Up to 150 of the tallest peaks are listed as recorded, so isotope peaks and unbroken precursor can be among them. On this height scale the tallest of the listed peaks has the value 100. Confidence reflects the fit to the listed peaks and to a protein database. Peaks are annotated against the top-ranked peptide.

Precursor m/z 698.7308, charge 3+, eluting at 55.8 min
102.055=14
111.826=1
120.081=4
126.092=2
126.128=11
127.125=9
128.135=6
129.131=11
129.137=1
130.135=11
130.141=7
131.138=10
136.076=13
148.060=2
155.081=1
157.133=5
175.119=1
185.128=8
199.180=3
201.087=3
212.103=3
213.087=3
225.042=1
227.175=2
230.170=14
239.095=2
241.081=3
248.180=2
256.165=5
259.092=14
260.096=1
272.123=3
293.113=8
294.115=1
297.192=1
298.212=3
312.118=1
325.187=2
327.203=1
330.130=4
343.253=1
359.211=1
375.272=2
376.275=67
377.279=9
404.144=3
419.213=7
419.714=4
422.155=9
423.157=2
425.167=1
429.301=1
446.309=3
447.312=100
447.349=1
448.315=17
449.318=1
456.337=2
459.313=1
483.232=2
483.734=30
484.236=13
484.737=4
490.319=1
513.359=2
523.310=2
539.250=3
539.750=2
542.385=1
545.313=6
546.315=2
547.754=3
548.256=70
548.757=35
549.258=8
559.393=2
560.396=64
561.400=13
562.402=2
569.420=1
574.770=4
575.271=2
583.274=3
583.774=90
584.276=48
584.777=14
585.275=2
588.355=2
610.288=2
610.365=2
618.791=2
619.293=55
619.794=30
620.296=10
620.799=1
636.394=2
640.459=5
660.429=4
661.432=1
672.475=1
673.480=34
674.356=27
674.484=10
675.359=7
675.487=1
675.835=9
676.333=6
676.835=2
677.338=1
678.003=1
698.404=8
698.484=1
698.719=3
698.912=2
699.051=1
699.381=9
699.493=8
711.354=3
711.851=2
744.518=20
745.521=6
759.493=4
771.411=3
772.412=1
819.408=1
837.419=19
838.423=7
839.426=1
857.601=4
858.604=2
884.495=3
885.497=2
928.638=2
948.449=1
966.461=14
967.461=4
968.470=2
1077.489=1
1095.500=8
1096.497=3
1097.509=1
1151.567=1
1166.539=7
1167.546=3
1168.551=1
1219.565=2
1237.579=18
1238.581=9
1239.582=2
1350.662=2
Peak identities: y1 +K[TMT6plex] at 376.275, y2 +A at 447.312, y3 +I at 560.396, y4 +L at 673.480, y5 +A at 744.518, y6 +L at 857.601, y6++ at 429.301, y7 +A at 928.638, b1 +[TMT6plex]-E at 359.211, b3 +SV at 545.313, b4 +E at 674.356, b5 +Y at 837.419, b6 +E at 966.461, b7 +E at 1095.500, b8 +A at 1166.539, b9 +A at 1237.579, b10 +L at 1350.662, y3-H2O at 542.385, b5-H2O at 819.408, b6-H2O at 948.449, b7-H2O at 1077.489, b9-H2O at 1219.565, internal-AL-CO at 157.133, internal-AL at 185.128, internal-LI-CO at 199.180, internal-EA at 201.087, internal-LI at 227.175, internal-EE-H2O at 241.081, internal-AAL at 256.165, internal-EE at 259.092, internal-EAA at 272.123, internal-EY at 293.113, internal-LAL at 298.212, internal-EEA-H2O at 312.118, internal-AALA at 327.203, internal-EEA at 330.130, internal-EYE-H2O at 404.144, internal-EYE at 422.155, immonium E at 102.055, immonium Y at 136.076, intact tag at 230.170, reporter at 126.128, reporter at 127.125, reporter at 128.135, reporter at 129.131, reporter at 129.137, reporter at 130.135, reporter at 130.141, reporter at 131.138, internal-EE M+1 at 260.096, internal-EY M+1 at 294.115, y1 M+1 at 377.279, internal-EYE M+1 at 423.157, y2 M+1 at 448.315, y2 M+2 at 449.318, b3 M+1 at 546.315, y3 M+1 at 561.400, y3 M+2 at 562.402, y4 M+1 at 674.484, b4 M+1 at 675.359, y4 M+2 at 675.487, y5 M+1 at 745.521, b5 M+1 at 838.423, b5 M+2 at 839.426, y6 M+1 at 858.604, b6 M+1 at 967.461, b6 M+2 at 968.470, b7 M+1 at 1096.497, b7 M+2 at 1097.509, b8 M+1 at 1167.546, b8 M+2 at 1168.551, b9 M+1 at 1238.581, b9 M+2 at 1239.582
Putative peptide: [TMT6plex]-ESVEYEEAALALIAK[TMT6plex] (confidence 0.99)
Chemical formula: C89[13C]8H158N18[15N]2O30
Calculated mass: 2093.1662 Da
Error: +2.1 ppm
Bonds covered: 13 of 14
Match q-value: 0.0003
Source protein: DNA polymerase III subunit gamma/tau (dnaX, A0ABX6NKG0)
Location: 193-207
Taxon: Oceanidesulfovibrio marinus
Precursor neutral mass: 2093.171 Da
Order not fixed by the main ion series: S2-V3

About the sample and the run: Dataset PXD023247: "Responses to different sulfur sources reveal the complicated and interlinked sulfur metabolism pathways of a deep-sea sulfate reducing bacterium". Sample from Oceanidesulfovibrio marinus. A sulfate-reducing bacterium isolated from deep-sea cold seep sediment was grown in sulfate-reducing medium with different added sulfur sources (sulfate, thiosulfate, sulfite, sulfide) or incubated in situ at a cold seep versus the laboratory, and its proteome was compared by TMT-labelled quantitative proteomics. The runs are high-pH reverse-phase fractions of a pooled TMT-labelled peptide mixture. Recorded for this sample: run type: fraction series; strain: CS1; material: cells. Proteolysis: trypsin. Tandem mass spectra were obtained on Q Exactive Plus by means of HCD fragmentation.